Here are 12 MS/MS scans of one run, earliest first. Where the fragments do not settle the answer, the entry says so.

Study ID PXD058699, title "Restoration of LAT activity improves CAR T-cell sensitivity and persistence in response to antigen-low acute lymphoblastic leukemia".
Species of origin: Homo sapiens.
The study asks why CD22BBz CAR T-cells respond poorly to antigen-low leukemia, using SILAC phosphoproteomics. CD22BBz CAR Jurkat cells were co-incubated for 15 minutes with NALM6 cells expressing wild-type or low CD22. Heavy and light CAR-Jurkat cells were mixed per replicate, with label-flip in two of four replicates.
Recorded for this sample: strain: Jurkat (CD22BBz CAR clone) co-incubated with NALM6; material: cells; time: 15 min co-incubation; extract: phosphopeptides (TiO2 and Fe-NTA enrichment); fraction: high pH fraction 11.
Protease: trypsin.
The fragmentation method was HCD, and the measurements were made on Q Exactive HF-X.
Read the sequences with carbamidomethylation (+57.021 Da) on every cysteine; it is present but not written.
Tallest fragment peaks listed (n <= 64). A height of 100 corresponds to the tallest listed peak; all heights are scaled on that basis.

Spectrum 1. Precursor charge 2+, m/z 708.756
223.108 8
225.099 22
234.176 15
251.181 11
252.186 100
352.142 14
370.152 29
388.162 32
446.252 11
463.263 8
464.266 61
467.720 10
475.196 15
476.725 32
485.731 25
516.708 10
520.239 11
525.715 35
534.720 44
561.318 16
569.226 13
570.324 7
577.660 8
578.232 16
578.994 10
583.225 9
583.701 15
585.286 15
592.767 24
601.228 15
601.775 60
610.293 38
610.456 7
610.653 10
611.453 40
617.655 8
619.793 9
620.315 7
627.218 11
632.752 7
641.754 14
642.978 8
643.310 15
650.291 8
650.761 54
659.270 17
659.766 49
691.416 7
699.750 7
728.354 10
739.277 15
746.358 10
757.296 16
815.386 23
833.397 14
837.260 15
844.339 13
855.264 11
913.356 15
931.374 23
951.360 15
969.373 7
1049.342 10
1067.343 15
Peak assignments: 252.186 = y2 +TK(+4) | 464.266 = y4 +PD | 583.701 = y10++ | 627.218 = y11++ +S | 388.162 = b3 +YSH | 475.196 = b4 +S | 234.176 = y2-H2O | 446.252 = y4-H2O | 620.315 = y6-H3PO4 | 844.339 = y8-H3PO4 | 931.374 = y9-H3PO4 | 534.720 = y10-H3PO4++ | 578.232 = y11-H3PO4++ | 370.152 = b3-H2O | 601.228 = b6-H3PO4 | 855.264 = b8-H3PO4 | 1067.343 = b10-H3PO4 | 223.108 = a2 | 659.766 = precursor-H3PO4++ | 699.750 = precursor-H2O++ | 225.099 = int. SH
Potential peptides:
  YSHSGS(ph)SS(ph)PDTK(+4), moderate
  YSHSGS(ph)S(ph)SPDTK(+4), very weak
  YSHSGSS(ph)S(ph)PDTK(+4), very weak
The fragments leave the site open.
Species: Homo sapiens

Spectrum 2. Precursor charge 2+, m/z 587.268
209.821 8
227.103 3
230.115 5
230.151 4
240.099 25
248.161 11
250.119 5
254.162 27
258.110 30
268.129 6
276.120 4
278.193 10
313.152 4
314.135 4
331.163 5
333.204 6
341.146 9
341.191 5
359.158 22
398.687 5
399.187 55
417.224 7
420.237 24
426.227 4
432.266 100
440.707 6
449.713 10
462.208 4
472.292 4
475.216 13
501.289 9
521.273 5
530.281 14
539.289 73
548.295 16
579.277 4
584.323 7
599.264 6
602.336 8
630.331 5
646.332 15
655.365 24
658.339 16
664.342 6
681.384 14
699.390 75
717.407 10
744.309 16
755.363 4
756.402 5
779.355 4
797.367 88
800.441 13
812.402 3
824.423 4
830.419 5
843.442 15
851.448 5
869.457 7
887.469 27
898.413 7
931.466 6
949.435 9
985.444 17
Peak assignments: 278.193 = y2 +PR(+6) | 432.266 = y4 +PG | 599.264 = y5 +S(ph) | 797.367 = y7 +PT | 399.187 = y7++ | 898.413 = y8 +T | 449.713 = y8++ | 985.444 = y9 +S | 276.120 = b3 +STS | 501.289 = y5-H3PO4 | 602.336 = y6-H3PO4 | 699.390 = y7-H3PO4 | 779.355 = y7-H2O | 800.441 = y8-H3PO4 | 440.707 = y8-H2O++ | 887.469 = y9-H3PO4 | 258.110 = b3-H2O | 359.158 = b4-H2O
Potential peptides:
  STSTPTS(ph)PGPR(+6), very strong
Intensity explained: 51%
Species: Homo sapiens

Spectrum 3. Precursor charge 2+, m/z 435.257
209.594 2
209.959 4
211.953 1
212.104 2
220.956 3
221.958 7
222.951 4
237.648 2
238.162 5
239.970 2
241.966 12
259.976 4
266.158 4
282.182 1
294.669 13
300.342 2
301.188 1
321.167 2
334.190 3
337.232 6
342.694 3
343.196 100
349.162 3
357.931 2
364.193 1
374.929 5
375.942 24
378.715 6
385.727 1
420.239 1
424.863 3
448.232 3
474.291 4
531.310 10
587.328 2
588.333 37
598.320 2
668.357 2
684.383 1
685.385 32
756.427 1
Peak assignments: 238.162 = y2 +GR(+6) | 337.232 = y3 +V | 474.291 = y4 +H | 237.648 = y4++ | 531.310 = y5 +G | 266.158 = y5++ | 588.333 = y6 +G | 294.669 = y6++ | 685.385 = y7 +P | 343.196 = y7++ | 756.427 = y8 +A | 378.715 = y8++ | 282.182 = b3 +LAP | 668.357 = y7-NH3 | 212.104 = int. PGG | 349.162 = int. PGGH | 448.232 = int. PGGHV
Potential peptides:
  LAPGGHVGR(+6), very strong
Intensity explained: 71%
Species: Homo sapiens

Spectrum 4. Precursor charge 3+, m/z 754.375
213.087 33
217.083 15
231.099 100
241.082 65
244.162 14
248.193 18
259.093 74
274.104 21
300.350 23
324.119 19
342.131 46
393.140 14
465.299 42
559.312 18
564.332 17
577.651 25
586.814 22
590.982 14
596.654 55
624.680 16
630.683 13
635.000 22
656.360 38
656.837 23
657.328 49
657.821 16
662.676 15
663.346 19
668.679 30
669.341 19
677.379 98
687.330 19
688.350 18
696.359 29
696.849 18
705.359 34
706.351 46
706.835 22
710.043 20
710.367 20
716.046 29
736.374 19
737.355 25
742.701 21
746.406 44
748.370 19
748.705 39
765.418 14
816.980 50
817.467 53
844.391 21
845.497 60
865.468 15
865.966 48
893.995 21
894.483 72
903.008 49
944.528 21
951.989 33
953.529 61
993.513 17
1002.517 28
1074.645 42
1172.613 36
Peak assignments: 465.299 = y4 | 677.379 = y6 +PD | 1172.613 = y10 | 586.814 = y10++ | 865.966 = y15++ | 894.483 = y16++ +G | 259.093 = b2 +EE | 746.406 = y7-H3PO4 | 1074.645 = y10-H3PO4 | 765.418 = y13-NH3++ | 816.980 = y15-H3PO4++ | 845.497 = y16-H3PO4++ | 993.513 = y18-NH3++ | 241.082 = b2-H2O | 342.131 = b3-H2O | 231.099 = a2 | 748.370 = precursor-H2O+++ | 748.705 = precursor-NH3+++ | 213.087 = int. PD | 559.312 = int. PSNQK(+4)
Potential peptides:
  EETNGPSNQK(+4)PVK(+4)S(ph)PDNSIK(+4), strong
Intensity explained: 46%
Species: Homo sapiens

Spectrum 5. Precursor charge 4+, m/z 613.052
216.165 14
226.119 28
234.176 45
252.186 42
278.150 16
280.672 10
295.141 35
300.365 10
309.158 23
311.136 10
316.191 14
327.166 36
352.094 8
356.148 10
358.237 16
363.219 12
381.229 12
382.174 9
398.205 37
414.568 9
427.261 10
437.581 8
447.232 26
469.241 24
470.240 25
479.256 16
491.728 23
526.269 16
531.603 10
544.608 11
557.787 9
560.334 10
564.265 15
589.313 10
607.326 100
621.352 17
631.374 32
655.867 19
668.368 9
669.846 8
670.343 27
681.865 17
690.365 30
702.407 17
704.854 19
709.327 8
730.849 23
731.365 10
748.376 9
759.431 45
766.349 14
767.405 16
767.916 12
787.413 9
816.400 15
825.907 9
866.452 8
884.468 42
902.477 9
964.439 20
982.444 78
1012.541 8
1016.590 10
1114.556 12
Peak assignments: 252.186 = y2 +TK(+4) | 381.229 = y3 +E | 607.326 = y5 +PE | 982.444 = y8 +PPT(ph) | 491.728 = y8++ | 1114.556 = y9 +K(+4) | 557.787 = y9++ | 670.343 = y11++ +PQ | 447.232 = y11+++ | 564.265 = y14+++ +PSS(ph) | 234.176 = b2 +TK(+4) | 560.334 = b5 +PTQ | 280.672 = b5++ | 631.374 = b6 +A | 316.191 = b6++ | 702.407 = b7 +A | 759.431 = b8 +G | 363.219 = y3-H2O | 589.313 = y5-H2O | 690.365 = y6-H3PO4 | 787.413 = y7-H3PO4 | 884.468 = y8-H3PO4 | 964.439 = y8-H2O | 1016.590 = y9-H3PO4 | 621.352 = y11-H3PO4++ | 704.854 = y12-H3PO4++ | 748.376 = y13-H3PO4++ | 216.165 = b2-H2O | 1012.541 = b11-H3PO4 | 226.119 = int. PQ | 309.158 = int. PTQ-H2O | 327.166 = int. PTQ | 352.094 = int. PSS(ph) | 356.148 = int. PEE | 358.237 = int. PQK(+4) | 398.205 = int. PTQA | 469.241 = int. PTQAA | 709.327 = int. PSS(ph)PQK(+4)
Potential peptides:
  TK(+4)PTQAAGPSS(ph)PQK(+4)PPT(ph)PEETK(+4), strong
Intensity explained: 72%
Species: Homo sapiens

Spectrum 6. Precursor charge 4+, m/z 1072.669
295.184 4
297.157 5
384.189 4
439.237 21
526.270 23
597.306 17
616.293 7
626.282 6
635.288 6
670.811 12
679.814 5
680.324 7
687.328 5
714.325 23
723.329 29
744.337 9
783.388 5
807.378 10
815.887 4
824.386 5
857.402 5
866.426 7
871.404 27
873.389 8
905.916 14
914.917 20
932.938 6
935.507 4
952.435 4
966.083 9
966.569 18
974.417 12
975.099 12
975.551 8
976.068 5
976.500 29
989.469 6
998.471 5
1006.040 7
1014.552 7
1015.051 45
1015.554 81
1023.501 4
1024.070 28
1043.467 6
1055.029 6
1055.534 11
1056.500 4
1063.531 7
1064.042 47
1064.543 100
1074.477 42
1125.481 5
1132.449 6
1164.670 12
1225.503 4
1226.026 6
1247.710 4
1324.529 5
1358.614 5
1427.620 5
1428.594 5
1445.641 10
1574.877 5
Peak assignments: 295.184 = y2 +NR(+6) | 439.237 = y4 +GS | 526.270 = y5 +S | 597.306 = y6 +A | 744.337 = y7 +M(ox) | 873.389 = y8 +E | 974.417 = y9 +T | 616.293 = b5 | 687.328 = b6 +A | 824.386 = b7 +H | 1358.614 = b13 | 679.814 = b13++ | 1445.641 = b14 +S | 723.329 = b14++ | 807.378 = b16++ +PA | 871.404 = b17++ +Q | 914.917 = b18++ +S | 1043.467 = b20++ +PC | 635.288 = b12-H2O++ | 670.811 = b13-H2O++ | 1427.620 = b14-H2O | 714.325 = b14-H2O++ | 905.916 = b18-H2O++ | 297.157 = int. PAQ | 384.189 = int. SPAQ
Potential peptides:
  R(+6)HNSDAHSTTSSASPAQSPCYSNQS(ph)DDGS(ph)DTEM(ox)ASGSNR(+6), very weak
  R(+6)HNSDAHSTTSSASPAQS(ph)PCYSNQSDDGS(ph)DTEM(ox)ASGSNR(+6), very weak
  R(+6)HNSDAHSTTSSASPAQSPCYS(ph)NQSDDGS(ph)DTEM(ox)ASGSNR(+6), very weak
  R(+6)HNSDAHSTTSSASPAQS(ph)PCYSNQS(ph)DDGSDTEM(ox)ASGSNR(+6), very weak
The fragments leave the site open.

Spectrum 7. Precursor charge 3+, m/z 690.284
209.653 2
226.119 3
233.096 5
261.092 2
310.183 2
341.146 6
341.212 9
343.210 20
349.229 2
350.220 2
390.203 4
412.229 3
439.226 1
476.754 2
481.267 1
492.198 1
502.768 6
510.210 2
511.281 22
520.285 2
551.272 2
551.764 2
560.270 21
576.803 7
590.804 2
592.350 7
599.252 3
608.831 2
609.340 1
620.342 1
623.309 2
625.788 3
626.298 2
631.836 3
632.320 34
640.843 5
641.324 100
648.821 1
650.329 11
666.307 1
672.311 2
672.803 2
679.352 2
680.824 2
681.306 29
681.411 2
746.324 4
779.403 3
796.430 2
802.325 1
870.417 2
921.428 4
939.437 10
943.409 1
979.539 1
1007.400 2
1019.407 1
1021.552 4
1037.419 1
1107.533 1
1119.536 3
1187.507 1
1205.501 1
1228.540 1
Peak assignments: 310.183 = y2 +ER(+6) | 439.226 = y3 +E | 599.252 = y4 +C | 746.324 = y5 +F | 1007.400 = y7 +NM(ox) | 943.409 = y7-CH4SO | 802.325 = b7-H2O
Potential peptides:
  R(+6)NSTS(ph)STNQNM(ox)FCEER(+6), very weak
  R(+6)NS(ph)TSSTNQNM(ox)FCEER(+6), very weak
  R(+6)NSTSS(ph)TNQNM(ox)FCEER(+6), very weak
  R(+6)NSTSST(ph)NQNM(ox)FCEER(+6), very weak
The fragments leave the site open.

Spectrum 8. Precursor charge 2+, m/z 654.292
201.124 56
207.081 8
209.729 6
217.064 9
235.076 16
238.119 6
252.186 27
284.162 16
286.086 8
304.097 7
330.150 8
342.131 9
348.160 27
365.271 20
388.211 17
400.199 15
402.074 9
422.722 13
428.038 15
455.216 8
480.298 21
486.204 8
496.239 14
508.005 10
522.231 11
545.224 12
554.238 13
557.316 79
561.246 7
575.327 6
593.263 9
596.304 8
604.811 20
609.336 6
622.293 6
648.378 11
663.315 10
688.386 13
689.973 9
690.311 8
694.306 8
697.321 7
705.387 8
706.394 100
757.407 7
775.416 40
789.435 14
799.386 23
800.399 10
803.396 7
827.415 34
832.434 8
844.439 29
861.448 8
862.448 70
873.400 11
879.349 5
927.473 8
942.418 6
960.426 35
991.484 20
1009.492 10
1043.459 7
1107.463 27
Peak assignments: 252.186 = y2 +TK(+4) | 365.271 = y3 +L | 480.298 = y4 +D | 609.336 = y5 +E | 706.394 = y6 +P | 873.400 = y7 +S(ph) | 960.426 = y8 +S | 1107.463 = y9 +M(ox) | 554.238 = y9++ | 201.124 = b2 +SL | 348.160 = b3 +M(ox) | 688.386 = y6-H2O | 775.416 = y7-H3PO4 | 388.211 = y7-H3PO4++ | 862.448 = y8-H3PO4 | 942.418 = y8-H2O | 1009.492 = y9-H3PO4 | 1043.459 = y9-CH4SO | 545.224 = y9-H2O++ | 284.162 = b3-CH4SO | 330.150 = b3-H2O | 622.293 = precursor-CH4SO++ | 207.081 = int. M(ox)S-CO | 217.064 = int. M(ox)S-H2O | 235.076 = int. M(ox)S | 342.131 = int. PED | 402.074 = int. M(ox)SS(ph) | 455.216 = int. PEDL
Potential peptides:
  SLM(ox)SS(ph)PEDLTK(+4), very strong
Intensity explained: 56%
Species: Homo sapiens

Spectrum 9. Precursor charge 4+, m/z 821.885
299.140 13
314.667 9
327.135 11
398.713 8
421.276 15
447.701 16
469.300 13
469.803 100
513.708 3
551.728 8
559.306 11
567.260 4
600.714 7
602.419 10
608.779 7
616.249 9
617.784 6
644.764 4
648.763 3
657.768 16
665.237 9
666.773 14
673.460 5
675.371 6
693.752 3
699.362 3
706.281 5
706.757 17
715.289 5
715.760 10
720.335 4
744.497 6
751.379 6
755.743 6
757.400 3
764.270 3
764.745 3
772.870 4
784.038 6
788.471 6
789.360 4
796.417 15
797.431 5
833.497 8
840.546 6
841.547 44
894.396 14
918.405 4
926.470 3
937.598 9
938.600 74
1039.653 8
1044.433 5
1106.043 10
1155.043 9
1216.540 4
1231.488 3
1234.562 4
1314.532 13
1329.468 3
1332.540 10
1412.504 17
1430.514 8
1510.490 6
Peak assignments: 559.306 = y5 | 894.396 = y8 +PAS(ph) | 447.701 = y8++ | 327.135 = b2 +YY | 314.667 = y6-H3PO4++ | 699.362 = y7-H3PO4 | 796.417 = y8-H3PO4 | 398.713 = y8-H3PO4++ | 299.140 = a2
Potential peptides:
  YYVNTTTNETTWER(+6)PSSSPGIPAS(ph)PGSHR(+6), weak

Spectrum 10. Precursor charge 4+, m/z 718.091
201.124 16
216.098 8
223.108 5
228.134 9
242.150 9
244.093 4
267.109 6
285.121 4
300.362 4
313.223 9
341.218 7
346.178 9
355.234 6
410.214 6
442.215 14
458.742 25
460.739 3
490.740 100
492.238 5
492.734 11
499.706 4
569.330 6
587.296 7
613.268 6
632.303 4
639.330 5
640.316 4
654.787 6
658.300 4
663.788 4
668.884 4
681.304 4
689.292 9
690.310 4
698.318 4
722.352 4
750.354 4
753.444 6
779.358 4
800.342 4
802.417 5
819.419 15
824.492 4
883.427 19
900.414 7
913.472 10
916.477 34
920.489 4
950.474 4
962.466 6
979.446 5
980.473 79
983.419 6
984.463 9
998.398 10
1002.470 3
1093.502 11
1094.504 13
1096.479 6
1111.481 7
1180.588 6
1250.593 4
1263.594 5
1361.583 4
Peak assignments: 639.330 = y5 | 883.427 = y7 +PM(ox) | 442.215 = y7++ | 980.473 = y8 +P | 490.740 = y8++ | 1180.588 = y10 +SL | 201.124 = b2 +LS | 1361.583 = b12 | 681.304 = b12++ | 819.419 = y7-CH4SO | 410.214 = y7-CH4SO++ | 916.477 = y8-CH4SO | 962.466 = y8-H2O | 458.742 = y8-CH4SO++ | 346.178 = b3-H2O | 950.474 = b9-H3PO4 | 1263.594 = b12-H3PO4 | 632.303 = b12-H3PO4++ | 216.098 = int. NT | 228.134 = int. IN
Potential peptides:
  LSYPPHSVS(ph)PTDINTSLPPM(ox)SSFHR(+6), moderate
  LSYPPHS(ph)VSPTDINTSLPPM(ox)SSFHR(+6), very weak
The fragments leave the site open.
Species: Homo sapiens

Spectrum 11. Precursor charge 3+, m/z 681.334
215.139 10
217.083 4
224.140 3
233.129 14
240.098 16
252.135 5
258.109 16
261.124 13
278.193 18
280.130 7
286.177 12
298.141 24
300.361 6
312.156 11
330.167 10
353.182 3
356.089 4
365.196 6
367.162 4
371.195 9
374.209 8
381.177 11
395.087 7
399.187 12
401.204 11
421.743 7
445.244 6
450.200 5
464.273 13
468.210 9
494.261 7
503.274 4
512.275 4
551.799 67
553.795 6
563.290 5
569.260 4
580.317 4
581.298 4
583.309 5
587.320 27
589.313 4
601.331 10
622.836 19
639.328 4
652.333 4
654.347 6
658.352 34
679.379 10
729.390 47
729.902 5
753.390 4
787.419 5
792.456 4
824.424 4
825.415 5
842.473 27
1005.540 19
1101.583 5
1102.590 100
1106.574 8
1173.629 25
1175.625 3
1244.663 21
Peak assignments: 278.193 = y2 +PR(+6) | 464.273 = y3 +W | 601.331 = y4 +H | 658.352 = y5 +G | 729.390 = y6 +A | 365.196 = y6++ | 842.473 = y7 +L | 421.743 = y7++ | 1005.540 = y8 +Y | 503.274 = y8++ | 1102.590 = y9 +P | 551.799 = y9++ | 1173.629 = y10 +A | 587.320 = y10++ | 1244.663 = y11 +A | 622.836 = y11++ | 679.379 = y12++ +L | 729.902 = y13++ +T | 787.419 = y14++ +D | 356.089 = b3 +TS(ph)S | 258.109 = b3-H3PO4 | 371.195 = b4-H3PO4 | 215.139 = int. TL | 217.083 = int. DT | 233.129 = int. PY-CO | 261.124 = int. PY | 286.177 = int. TLA | 312.156 = int. LDT-H2O | 330.167 = int. LDT | 374.209 = int. PYL | 401.204 = int. DTLA | 445.244 = int. APYL | 639.328 = int. PYLAGH
Potential peptides:
  TS(ph)SLDTLAAPYLAGHWPR(+6), weak
  TSS(ph)LDTLAAPYLAGHWPR(+6), very weak
  T(ph)SSLDTLAAPYLAGHWPR(+6), very weak
The fragments leave the site open.
Species: Homo sapiens

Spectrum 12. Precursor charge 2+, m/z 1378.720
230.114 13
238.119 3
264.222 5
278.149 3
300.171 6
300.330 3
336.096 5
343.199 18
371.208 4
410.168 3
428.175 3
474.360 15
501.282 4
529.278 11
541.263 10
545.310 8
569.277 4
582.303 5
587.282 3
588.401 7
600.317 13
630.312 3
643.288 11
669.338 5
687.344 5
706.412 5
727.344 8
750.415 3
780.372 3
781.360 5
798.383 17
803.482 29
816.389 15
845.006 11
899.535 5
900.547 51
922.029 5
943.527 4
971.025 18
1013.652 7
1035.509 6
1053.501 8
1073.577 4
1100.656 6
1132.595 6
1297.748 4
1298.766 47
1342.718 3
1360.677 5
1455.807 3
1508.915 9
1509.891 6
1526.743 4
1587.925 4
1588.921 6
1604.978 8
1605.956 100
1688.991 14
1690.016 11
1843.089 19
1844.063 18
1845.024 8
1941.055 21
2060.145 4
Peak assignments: 264.222 = y2 +LK(+4) | 474.360 = y4 +PI | 588.401 = y5 +N | 900.547 = y8 +PSQ | 1100.656 = y10 +SL | 1298.766 = y12 +PT | 1508.915 = y14 +PL | 1605.956 = y15 +P | 1941.055 = y18 +PGT(ph) | 971.025 = y18++ | 230.114 = b2 +TQ | 343.199 = b3 +L | 529.278 = b4 +W | 600.317 = b5 +A | 687.344 = b6 +S | 816.389 = b7 +E | 1587.925 = y15-H2O | 1588.921 = y15-NH3 | 1688.991 = y16-H3PO4 | 845.006 = y16-H3PO4++ | 1843.089 = y18-H3PO4 | 922.029 = y18-H3PO4++ | 582.303 = b5-H2O | 669.338 = b6-H2O | 798.383 = b7-H2O | 1053.501 = b10-H3PO4 | 1360.677 = b13-H3PO4 | 501.282 = a4 | 300.171 = int. LW | 336.096 = int. PGT(ph) | 371.208 = int. LWA | 643.288 = int. PGT(ph)PPL
Potential peptides:
  TQLWASEPGT(ph)PPLPTSLPSQNPILK(+4), very strong
Intensity explained: 71%
Species: Homo sapiens